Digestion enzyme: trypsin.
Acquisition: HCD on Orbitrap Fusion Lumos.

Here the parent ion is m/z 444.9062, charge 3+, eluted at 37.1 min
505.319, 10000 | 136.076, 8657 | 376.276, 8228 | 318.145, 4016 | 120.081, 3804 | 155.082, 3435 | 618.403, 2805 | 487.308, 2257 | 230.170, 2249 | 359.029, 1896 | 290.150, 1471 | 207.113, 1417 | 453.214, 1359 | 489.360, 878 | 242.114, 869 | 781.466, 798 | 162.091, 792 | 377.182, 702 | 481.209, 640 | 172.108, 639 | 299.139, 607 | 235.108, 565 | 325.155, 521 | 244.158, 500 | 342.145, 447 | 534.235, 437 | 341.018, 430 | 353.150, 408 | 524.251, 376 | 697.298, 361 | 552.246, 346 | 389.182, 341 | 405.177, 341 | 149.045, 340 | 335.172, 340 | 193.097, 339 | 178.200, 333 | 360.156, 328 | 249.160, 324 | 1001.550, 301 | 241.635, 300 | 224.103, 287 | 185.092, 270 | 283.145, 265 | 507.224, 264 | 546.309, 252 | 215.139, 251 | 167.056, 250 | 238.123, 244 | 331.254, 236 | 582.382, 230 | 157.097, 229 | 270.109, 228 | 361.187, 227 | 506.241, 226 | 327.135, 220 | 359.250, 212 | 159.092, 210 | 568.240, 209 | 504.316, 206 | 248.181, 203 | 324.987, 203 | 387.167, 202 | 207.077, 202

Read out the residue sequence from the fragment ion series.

Neutral precursor mass: 1331.697 Da, from m/z 444.9062 at charge 3+.

The y ladder begins at 19.018 (water plus a proton) and is read from the C-terminus:
y1 376.276: +357.258 = K(+229.16)
y2 505.319: +129.043 = E
y3 618.403: +113.084 = L/I
y4 781.466: +163.063 = Y
y6 1001.550: +220.084 = a gap consistent with G + Y
From: last y ion; to: whole peptide (MH+); difference: 331.15 = residues not identified by this step

b ladder (N-terminus first), start = proton (1.007):
b2 235.108: +234.101 = a gap consistent with A + Y, or F + S, or H + P
b4 389.182: +154.074 = a gap consistent with G + P
b5 552.246: +163.064 = Y

Across the two ladders, b 235.108 to the complement of y 1001.550: 97.05 = P
Across the two ladders, b 389.182 to the complement of y 1001.550: 57.02 = G

Putting the steps together: (234.101 Da)PGYYLEK[+229.1629]. This is not a full sequence. Mass does not tell L from I, so L stands for either.

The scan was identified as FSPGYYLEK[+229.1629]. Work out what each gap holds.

- FS: calculated 234.100, observed 234.101
Its calculated mass is 1331.696 Da, and the precursor gives 1331.697.

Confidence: almost certain, 99%
Fragment ions:
- y2, 505.319
- Imm-Y, 136.076
- y1, 376.276
- int. PGY, 318.145
- Imm-F, 120.081
- int. PG, 155.082
- y3, 618.403
- y2-H2O, 487.308
- intact tag, 230.170
- a2, 207.113
- int. SPG, 242.114
- y4, 781.466
- int. PGYY, 481.209
- int. YY-CO, 299.139
- b2, 235.108
- y2-H2O++, 244.158
- b5-H2O, 534.235
- a5, 524.251
- b6-H2O, 697.298
- b5, 552.246
- b4, 389.182
- int. SPGY, 405.177
- y6, 1001.550
- int. SPG-H2O, 224.103
- int. SP, 185.092
- int. SP-CO, 157.097
- a4, 361.187
- int. YY, 327.135
- y1-NH3, 359.250